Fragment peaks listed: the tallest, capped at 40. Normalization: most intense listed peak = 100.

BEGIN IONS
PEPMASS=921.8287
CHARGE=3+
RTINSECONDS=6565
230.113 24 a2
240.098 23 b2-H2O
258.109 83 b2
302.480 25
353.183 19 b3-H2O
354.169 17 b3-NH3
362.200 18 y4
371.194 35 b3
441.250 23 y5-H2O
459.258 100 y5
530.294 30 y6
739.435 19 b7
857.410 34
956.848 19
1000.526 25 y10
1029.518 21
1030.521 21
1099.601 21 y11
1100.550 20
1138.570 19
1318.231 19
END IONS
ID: QEIVGLVLASM[Oxidation]LAEGHVLLEDAPGTGK (confidence 90%)
Mods: oxidation on M11; Calculated mass: 2762.4524 Da; Explained intensity: 71%; Measured neutral mass: 2762.464 Da

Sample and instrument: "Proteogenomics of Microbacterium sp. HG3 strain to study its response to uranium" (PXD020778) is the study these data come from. Species sampled: Microbacterium sp. The sample: strain: HG3. Proteins were proteolysed with trypsin. Acquisition instrument: Q Exactive HF.